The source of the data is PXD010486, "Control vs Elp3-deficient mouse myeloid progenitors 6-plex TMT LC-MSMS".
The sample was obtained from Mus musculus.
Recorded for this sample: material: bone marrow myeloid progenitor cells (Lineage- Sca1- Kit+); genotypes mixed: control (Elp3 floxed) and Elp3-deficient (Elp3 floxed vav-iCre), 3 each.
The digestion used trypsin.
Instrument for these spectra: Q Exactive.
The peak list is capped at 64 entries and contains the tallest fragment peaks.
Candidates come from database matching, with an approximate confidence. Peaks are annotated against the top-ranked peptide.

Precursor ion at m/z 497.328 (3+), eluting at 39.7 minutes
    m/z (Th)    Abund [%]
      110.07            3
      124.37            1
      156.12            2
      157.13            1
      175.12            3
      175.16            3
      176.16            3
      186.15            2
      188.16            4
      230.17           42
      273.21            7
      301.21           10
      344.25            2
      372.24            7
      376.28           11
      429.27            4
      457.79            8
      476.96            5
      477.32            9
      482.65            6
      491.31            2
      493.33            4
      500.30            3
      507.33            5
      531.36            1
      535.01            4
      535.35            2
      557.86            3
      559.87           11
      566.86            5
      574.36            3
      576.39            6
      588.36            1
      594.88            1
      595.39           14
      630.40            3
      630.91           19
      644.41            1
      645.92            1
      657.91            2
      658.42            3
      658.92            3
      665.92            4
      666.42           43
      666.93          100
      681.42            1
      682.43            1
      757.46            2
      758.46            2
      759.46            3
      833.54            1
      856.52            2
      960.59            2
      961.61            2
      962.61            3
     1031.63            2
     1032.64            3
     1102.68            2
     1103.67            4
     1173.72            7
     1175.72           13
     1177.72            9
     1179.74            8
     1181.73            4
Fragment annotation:
* 376.28 = y1 +K(+229.16)
* 477.32 = y2 +T
* 576.39 = y3 +V
* 531.36 = y6^2 +AGK(+229.16)
* 559.87 = y7^2 +G
* 595.39 = y8^2 +A
* 301.21 = b1 +(+229.16)-A
* 372.24 = b2 +A
* 429.27 = b3 +G
* 500.30 = b4 +A
* 457.79 = b6^2 +GK(+229.16)
* 507.33 = b7^2 +V
* 557.86 = b8^2 +T
* 273.21 = a1
* 344.25 = a2
* 230.17 = tag ion
Best candidate: (+229.16)-AAGAGK(+229.16)VTK(+229.16) (confidence 99%)
Modified residues: a TMT 6/10/11-plex tag on the N-terminus, a TMT 6/10/11-plex tag on K6 and a TMT 6/10/11-plex tag on K9 | Elemental formula: C58[13C]12H123N14[15N]3O17 | Share of listed intensity explained: 32% | Bonds covered: 7 of 8 | Protein: Elongation factor 1-alpha 1 (Eef1a1, P10126) | Protein's organism: Mus musculus | Measured neutral mass: 1488.962 Da